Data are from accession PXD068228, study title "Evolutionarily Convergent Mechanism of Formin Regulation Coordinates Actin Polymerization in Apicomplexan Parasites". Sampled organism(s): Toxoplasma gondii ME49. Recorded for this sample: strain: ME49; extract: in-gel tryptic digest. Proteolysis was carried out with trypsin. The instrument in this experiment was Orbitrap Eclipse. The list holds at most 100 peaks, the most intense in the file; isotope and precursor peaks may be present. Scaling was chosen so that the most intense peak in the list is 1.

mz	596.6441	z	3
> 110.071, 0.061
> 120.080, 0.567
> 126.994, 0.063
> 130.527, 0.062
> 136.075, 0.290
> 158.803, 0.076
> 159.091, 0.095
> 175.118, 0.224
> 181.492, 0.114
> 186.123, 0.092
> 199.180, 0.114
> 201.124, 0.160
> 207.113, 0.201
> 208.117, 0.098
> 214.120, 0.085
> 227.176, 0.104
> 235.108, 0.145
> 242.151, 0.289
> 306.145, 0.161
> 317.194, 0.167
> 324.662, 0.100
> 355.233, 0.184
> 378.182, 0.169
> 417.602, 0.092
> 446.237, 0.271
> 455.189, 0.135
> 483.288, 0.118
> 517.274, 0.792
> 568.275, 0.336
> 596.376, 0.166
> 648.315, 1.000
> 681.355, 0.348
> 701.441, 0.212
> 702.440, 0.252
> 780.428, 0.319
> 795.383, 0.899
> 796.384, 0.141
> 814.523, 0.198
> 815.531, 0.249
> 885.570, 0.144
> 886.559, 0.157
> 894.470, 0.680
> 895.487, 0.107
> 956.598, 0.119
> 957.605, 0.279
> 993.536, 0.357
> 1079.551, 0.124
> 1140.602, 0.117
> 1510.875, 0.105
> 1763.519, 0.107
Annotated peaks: 120.080: immonium F, 175.118: y1, 186.123: int. VN-CO, 214.120: int. VN, 317.194: y3, 324.662: y6²⁺, 378.182: int. VFM, 446.237: y4, 455.189: int. PNQD, 517.274: y5, 568.275: b5, 648.315: y6, 681.355: b6, 780.428: b7, 795.383: y7, 796.384: y7 13C, 894.470: b8, 993.536: b9, 1140.602: b10
Peptide matches:
- LPNQDIVNVFMAEAAR (firm, 99%)
Chemical formula: C78H126N22O24S | Calculated mass: 1786.9036 Da | Error: +3.8 ppm | Matched intensity: 59% | Cleavages seen: 10 of 15 | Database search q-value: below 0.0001 | Taxon: Toxoplasma gondii | Precursor neutral mass: 1786.910 Da